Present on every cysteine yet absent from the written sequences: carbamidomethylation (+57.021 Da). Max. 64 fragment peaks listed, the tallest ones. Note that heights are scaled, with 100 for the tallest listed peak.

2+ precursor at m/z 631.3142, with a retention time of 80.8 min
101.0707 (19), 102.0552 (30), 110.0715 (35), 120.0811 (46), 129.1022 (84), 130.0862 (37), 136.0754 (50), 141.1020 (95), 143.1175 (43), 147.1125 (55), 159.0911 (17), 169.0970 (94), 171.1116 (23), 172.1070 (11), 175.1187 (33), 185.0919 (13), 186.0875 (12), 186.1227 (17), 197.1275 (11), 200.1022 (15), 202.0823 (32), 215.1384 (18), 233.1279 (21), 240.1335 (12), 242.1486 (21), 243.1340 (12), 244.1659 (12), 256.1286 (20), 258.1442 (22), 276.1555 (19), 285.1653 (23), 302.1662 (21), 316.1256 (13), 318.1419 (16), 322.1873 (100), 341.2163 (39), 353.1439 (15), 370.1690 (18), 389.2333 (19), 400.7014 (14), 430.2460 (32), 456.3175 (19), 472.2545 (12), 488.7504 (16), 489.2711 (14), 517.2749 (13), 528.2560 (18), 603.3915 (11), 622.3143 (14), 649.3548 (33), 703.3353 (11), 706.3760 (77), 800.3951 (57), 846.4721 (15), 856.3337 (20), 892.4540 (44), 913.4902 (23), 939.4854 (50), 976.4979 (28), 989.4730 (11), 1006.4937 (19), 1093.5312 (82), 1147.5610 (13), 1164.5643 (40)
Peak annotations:
102.0552  imm E
129.1022  y1-H2O
130.0862  y1-NH3
136.0754  imm Y
141.1020  a2
147.1125  y1
159.0911  imm W
169.0970  b2
202.0823  internal SN
215.1384  internal LE-CO
243.1340  internal LE
256.1286  b3
258.1442  y2-H2O
276.1555  y2
318.1419  internal GPY
353.1439  b4-NH3
370.1690  b4
649.3548  y5
706.3760  y6
892.4540  y7
989.4730  y8-NH3
1006.4937  y8
1093.5312  y9
1164.5643  y10
Candidate sequences: {"PASNWGPYLEK": "99%"}
Modified residues: none; Calculated mass: 1260.6139 Da; Precursor error: -0.0 ppm; Intensity explained: 50%; Protein match: Sodium- and chloride-dependent neutral and basic amino acid transporter B(0+) (Slc6a14, Q9JMA9); Location: 598-608; Observed mass: 1260.614 Da; Residues the ladder does not order: P7-L9

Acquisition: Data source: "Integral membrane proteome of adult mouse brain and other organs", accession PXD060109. In terms of species, the sample is from Mus musculus. Protease: trypsin.